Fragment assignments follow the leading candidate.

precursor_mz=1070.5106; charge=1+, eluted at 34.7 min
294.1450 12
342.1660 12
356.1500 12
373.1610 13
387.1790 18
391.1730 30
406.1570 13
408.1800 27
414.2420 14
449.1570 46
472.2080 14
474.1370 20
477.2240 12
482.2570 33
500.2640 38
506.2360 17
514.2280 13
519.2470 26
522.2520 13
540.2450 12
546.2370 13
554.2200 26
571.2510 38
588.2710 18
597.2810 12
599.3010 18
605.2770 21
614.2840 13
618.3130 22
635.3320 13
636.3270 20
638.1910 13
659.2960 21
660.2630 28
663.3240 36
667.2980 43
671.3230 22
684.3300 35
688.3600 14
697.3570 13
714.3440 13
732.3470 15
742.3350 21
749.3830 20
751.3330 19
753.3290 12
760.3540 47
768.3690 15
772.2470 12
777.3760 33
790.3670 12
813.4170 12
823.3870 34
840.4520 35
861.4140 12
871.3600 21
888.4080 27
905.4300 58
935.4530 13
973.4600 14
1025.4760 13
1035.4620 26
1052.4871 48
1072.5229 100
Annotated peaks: 294.1450 (y2 +QF), 408.1800 (y3 +N), 571.2510 (y4 +Y), 684.3300 (y5 +L), 840.4520 (y7 +GV), 387.1790 (b4), 500.2640 (b5 +L), 663.3240 (b6 +Y), 777.3760 (b7 +N), 905.4300 (b8 +Q), 554.2200 (y4-NH3), 667.2980 (y5-NH3), 823.3870 (y7-NH3), 482.2570 (b5-H2O), 760.3540 (b7-NH3), 888.4080 (b8-NH3), 635.3320 (a6), 749.3830 (a7), 1052.4871 (prec-H2O), 519.2470 (internal LYNQ)
Proposed sequence: TEGVLYNQF
ID confidence: probable
Other possibilities: ASVEIYNKM[Oxidation] - outside chance
Modifications: none
Share of listed intensity explained: 44%
Cleavages seen: 6 of 8
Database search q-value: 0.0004
From protein: General transcription factor IIH subunit 4 (GTF2H4, Q92759)
Residues: 404-412
Taxon: Homo sapiens
Neutral mass: 1069.503 Da
Order not fixed by the main ion series: T1-E2, G3-V4

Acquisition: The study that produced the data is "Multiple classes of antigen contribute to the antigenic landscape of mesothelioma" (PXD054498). The sample was prepared from Homo sapiens. Conditions of this sample: material: pleural effusion cells; clinical group: epithelioid malignant pleural mesothelioma; extract: HLA class I peptides (W6/32 immunoprecipitation). No protease was added before measurement. Instrument | Bruker Daltonics timsTOF series.